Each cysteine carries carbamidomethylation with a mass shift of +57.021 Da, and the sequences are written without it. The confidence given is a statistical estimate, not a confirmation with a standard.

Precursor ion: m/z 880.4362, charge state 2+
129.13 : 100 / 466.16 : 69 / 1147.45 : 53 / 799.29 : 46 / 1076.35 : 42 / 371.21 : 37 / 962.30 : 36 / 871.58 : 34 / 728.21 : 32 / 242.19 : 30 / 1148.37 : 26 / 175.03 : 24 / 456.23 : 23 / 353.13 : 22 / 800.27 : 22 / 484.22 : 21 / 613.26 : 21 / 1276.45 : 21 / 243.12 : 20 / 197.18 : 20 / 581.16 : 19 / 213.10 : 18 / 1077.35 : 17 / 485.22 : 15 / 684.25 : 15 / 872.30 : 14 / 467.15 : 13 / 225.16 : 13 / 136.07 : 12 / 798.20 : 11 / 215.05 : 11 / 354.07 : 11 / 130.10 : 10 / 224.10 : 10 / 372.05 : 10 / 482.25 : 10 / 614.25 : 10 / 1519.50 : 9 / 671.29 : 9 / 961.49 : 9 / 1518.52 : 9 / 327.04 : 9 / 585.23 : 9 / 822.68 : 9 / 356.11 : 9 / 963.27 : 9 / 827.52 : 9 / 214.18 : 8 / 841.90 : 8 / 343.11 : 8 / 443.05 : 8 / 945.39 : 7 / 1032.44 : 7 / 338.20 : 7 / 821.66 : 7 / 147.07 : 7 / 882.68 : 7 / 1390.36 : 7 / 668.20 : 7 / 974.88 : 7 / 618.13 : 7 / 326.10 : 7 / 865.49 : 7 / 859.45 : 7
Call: KLEIEANYAFDQYR
Certainty: firm, 99%
Mods: none
Molecular formula: C80H118N20O25
Monoisotopic mass: 1758.8577 Da
Mass error: +0.1 ppm
Cleavages seen: 12 of 13
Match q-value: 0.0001
Protein: F-actin-capping protein subunit beta (cpb, P48603)
Residues: 95-108
Species: Drosophila melanogaster
Measured neutral mass: 1758.858 Da
Residues the ladder does not order: K1-L2
Peak annotations:
129.13 : 100 unassigned / 466.16 : 69 y3 / 1147.45 : 53 y9 / 799.29 : 46 y6 / 1076.35 : 42 y8 / 371.21 : 37 b3 / 962.30 : 36 y7 / 871.58 : 34 p-H2O^2 / 728.21 : 32 y5 / 242.19 : 30 b2 / 1148.37 : 26 y9+i / 175.03 : 24 y1 / 456.23 : 23 a4 / 353.13 : 22 b3-H2O / 800.27 : 22 y6+i / 484.22 : 21 b4 / 613.26 : 21 b5 / 1276.45 : 21 y10 / 243.12 : 20 unassigned / 197.18 : 20 unassigned / 581.16 : 19 y4 / 213.10 : 18 unassigned / 1077.35 : 17 y8+i / 485.22 : 15 unassigned / 684.25 : 15 b6 / 872.30 : 14 p-NH3^2 / 467.15 : 13 unassigned / 225.16 : 13 b2-NH3 / 136.07 : 12 Imm-Y / 798.20 : 11 b7 / 215.05 : 11 unassigned / 354.07 : 11 unassigned / 130.10 : 10 unassigned / 224.10 : 10 b2-H2O / 372.05 : 10 b3+i / 482.25 : 10 unassigned / 614.25 : 10 b5+i / 1519.50 : 9 y12+i / 671.29 : 9 unassigned / 961.49 : 9 b8 / 1518.52 : 9 y12 / 327.04 : 9 unassigned / 585.23 : 9 a5 / 822.68 : 9 unassigned / 356.11 : 9 unassigned / 963.27 : 9 y7+i / 827.52 : 9 unassigned / 214.18 : 8 unassigned / 841.90 : 8 unassigned / 343.11 : 8 a3 / 443.05 : 8 unassigned / 945.39 : 7 y7-NH3 / 1032.44 : 7 b9 / 338.20 : 7 y2 / 821.66 : 7 unassigned / 147.07 : 7 unassigned / 882.68 : 7 unassigned / 1390.36 : 7 unassigned / 668.20 : 7 unassigned / 974.88 : 7 unassigned / 618.13 : 7 unassigned / 326.10 : 7 unassigned / 865.49 : 7 unassigned / 859.45 : 7 unassigned

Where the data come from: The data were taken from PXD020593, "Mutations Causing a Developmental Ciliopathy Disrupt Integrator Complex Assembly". Species in the dataset: Drosophila melanogaster and Homo sapiens. Conditions of this sample: strain: S2. Proteins were cut into peptides with trypsin. Data were collected on Orbitrap Fusion. Fragments were measured at unit resolution, so match them within 0.5 m/z.